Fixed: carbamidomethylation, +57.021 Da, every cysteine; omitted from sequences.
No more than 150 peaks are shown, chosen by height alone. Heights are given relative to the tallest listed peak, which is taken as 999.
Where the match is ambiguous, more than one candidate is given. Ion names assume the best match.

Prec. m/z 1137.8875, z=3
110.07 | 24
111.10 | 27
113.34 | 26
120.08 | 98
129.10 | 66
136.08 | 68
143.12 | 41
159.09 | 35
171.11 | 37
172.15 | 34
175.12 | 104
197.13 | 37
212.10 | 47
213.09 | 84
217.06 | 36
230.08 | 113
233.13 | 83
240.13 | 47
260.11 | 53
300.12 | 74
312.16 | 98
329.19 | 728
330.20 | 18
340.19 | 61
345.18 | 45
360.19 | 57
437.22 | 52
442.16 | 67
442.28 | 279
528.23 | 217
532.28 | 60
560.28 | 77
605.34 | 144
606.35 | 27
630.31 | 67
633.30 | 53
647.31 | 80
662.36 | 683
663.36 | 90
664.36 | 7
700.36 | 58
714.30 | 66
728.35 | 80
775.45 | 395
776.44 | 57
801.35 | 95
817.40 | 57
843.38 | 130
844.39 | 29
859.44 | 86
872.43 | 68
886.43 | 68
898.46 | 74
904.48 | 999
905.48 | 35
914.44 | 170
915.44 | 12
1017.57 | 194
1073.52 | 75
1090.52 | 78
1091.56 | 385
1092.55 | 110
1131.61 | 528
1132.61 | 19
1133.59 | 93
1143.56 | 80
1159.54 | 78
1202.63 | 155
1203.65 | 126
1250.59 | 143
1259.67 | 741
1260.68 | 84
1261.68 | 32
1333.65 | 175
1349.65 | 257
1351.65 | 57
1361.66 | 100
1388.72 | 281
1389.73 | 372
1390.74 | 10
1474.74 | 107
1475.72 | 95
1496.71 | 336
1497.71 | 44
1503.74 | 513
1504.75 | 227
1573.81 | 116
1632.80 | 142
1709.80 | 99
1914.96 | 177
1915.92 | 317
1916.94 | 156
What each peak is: 904.48 = y(8), 1259.67 = y(12), 329.19 = y(3), 662.36 = y(6), 1131.61 = y(10), 1503.74 = y(14), 775.45 = y(7), 1389.73 = y(13) M+1, 1496.71 = b(13), 1388.72 = y(13), 442.28 = y(4), 1504.75 = y(14) M+1, 528.23 = int PDSLD, 1017.57 = y(9), 605.34 = y(5), 1632.80 = y(30)-H2O++, 175.12 = y(1), 120.08 = immonium F, 312.16 = y(3)-NH3, 663.36 = y(6) M+1, 213.09 = int PD, 1260.68 = y(12) M+1, 1073.52 = b(10)-NH3, 300.12 = int PDS, 136.08 = immonium Y, 886.43 = b(8)-H2O, 340.19 = int PLE, 776.44 = y(7) M+1, 260.11 = int VC, 240.13 = b(2)-H2O, 345.18 = b(3), 1497.71 = b(13) M+1, 143.12 = int IG-CO, 171.11 = int IG, 905.48 = y(8) M+1, 1261.68 = y(12) M+2, 606.35 = y(5) M+1, 1132.61 = y(10) M+1, 330.20 = y(3) M+1, 1390.74 = y(13) M+2
Call: EKSPLEGYSVCVFPDSLDEGANIEIGYLPGR
Posterior probability: 0.99
Lower-ranked matches: n/a
Modified residues: only the fixed ones
Elemental formula: C151H231N37O51S
Calculated monoisotopic mass: 3410.6340 Da
Precursor error: +1.9 ppm
Matched intensity: 63%
Backbone bonds with an ion: 14 of 30
Protein: Protein/nucleic acid deglycase HchA (hchA, P64312)
Order taken from the database: E1-S3, P4-F13, P14-L17, G20-A21, P29-G30

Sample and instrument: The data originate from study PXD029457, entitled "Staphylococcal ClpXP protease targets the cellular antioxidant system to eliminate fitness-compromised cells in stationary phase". Taxonomy: Staphylococcus aureus. Proteins were proteolysed with trypsin. The measurements were made on Orbitrap Fusion Lumos.